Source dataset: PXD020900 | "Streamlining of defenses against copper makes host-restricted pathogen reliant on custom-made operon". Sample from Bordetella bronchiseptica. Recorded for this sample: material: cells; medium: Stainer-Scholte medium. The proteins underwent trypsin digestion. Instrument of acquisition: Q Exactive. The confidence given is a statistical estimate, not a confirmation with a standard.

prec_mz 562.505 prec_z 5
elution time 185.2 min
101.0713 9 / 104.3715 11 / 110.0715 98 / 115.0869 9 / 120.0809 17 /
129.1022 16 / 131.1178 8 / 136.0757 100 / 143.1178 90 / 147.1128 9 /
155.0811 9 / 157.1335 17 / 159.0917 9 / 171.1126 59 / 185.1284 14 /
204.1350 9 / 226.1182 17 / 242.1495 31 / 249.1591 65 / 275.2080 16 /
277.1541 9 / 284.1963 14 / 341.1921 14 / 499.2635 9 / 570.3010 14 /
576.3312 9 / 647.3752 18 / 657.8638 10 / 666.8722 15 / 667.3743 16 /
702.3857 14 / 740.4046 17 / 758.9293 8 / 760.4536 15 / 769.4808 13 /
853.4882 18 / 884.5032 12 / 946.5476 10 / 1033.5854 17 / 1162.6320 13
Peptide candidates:
- YISGPQWLGEHILPGAHVLAVAGTHGK 0.90
Matched intensity: 56% | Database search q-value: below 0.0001 | Organism: Bordetella bronchiseptica | Precursor neutral mass: 2807.489 Da | Order taken from the database: Y1-I2, S3-L13, P14-V18, A20-V21, G23-T24
Peak labels:
101.0713 9 [imm Q] / 104.3715 11 [?] / 110.0715 98 [imm H] / 115.0869 9 [?] / 120.0809 17 [?] /
129.1022 16 [y1-H2O] / 131.1178 8 [?] / 136.0757 100 [imm Y] / 143.1178 90 [?] / 147.1128 9 [y1] /
155.0811 9 [internal-GP] / 157.1335 17 [internal-LA-CO] / 159.0917 9 [imm W] / 171.1126 59 [?] / 185.1284 14 [internal-LA] /
204.1350 9 [y2] / 226.1182 17 [internal-PQ] / 242.1495 31 [internal-AVA] / 249.1591 65 [a2] / 275.2080 16 [?] /
277.1541 9 [b2] / 284.1963 14 [?] / 341.1921 14 [y3] / 499.2635 9 [y5] / 570.3010 14 [y6] /
576.3312 9 [?] / 647.3752 18 [?] / 657.8638 10 [y14²⁺] / 666.8722 15 [?] / 667.3743 16 [?] /
702.3857 14 [?] / 740.4046 17 [y8] / 758.9293 8 [?] / 760.4536 15 [?] / 769.4808 13 [?] /
853.4882 18 [y9] / 884.5032 12 [?] / 946.5476 10 [?] / 1033.5854 17 [?] / 1162.6320 13 [?]
Further peaks fit a co-eluting peptide: AVLAGLESSVLASVDKK (3+, m/z 562.99): b2 171.1126, y2 275.2080, b3 284.1963, y5 576.3312, y6 647.3752, y7 760.4536, y10 1033.5854, y11 1162.6320